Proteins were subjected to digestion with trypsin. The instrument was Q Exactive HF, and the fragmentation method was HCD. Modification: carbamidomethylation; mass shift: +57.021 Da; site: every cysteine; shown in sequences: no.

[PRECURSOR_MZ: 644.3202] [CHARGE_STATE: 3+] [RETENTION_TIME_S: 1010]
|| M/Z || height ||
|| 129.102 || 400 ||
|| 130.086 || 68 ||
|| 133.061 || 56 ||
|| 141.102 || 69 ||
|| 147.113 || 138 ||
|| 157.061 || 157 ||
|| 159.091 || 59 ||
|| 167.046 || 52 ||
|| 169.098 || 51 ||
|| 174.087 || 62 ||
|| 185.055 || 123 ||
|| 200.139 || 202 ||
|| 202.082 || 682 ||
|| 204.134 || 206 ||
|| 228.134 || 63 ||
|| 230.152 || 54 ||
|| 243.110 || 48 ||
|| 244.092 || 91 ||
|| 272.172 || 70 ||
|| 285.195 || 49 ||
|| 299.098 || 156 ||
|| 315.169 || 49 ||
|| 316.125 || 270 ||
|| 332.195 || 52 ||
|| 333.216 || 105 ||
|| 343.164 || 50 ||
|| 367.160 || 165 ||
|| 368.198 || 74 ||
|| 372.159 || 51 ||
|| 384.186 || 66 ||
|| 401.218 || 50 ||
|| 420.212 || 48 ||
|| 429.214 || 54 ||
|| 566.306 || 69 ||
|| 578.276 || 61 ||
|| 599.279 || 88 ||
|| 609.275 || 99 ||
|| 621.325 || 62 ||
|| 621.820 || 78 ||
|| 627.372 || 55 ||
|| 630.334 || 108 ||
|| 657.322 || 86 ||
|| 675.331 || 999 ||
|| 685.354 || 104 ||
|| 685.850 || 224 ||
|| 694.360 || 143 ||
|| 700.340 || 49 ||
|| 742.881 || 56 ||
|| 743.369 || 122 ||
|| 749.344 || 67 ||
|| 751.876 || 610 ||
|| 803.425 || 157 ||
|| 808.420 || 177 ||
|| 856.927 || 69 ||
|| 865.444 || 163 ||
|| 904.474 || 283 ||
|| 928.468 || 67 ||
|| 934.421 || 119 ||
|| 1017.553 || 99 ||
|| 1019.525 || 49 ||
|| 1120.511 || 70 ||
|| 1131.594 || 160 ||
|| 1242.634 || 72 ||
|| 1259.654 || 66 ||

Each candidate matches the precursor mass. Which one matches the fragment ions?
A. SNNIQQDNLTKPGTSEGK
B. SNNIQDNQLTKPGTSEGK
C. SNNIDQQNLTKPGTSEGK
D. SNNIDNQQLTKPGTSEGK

Final answer: C, SNNIDQQNLTKPGTSEGK.

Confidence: secure, 99%
Peak annotations: 675.331 [y_7], 202.082 [b_2], 751.876 [y_14^2], 129.102 [y_1-18], 904.474 [y_9], 316.125 [b_3], 685.850 [y_13-17^2], 204.134 [y_2], 200.139 [NI-28 internal], 808.420 [y_15^2], 865.444 [y_16^2], 1131.594 [y_11], 803.425 [y_8], 299.098 [b_3-17], 694.360 [y_13^2], 147.113 [y_1], 185.055 [b_2-17], 743.369 [y_14-17^2], 630.334 [y_12^2], 685.354 [y_13-18^2], 1017.553 [y_10], 244.092 [DQ internal], 657.322 [y_7-18], 621.820 [y_12-17^2], 1242.634 [y_12-17], 856.927 [y_16-17^2], 566.306 [y_11^2], 130.086 [y_1-17], 1259.654 [y_12], 228.134 [NI internal], 174.087 [a_2], 621.325 [y_12-18^2], 578.276 [y_6], 742.881 [y_14-18^2], 230.152 [TK internal], 429.214 [b_4], 343.164 [NID internal], 315.169 [y_3-18], 243.110 [QN internal], 420.212 [y_4]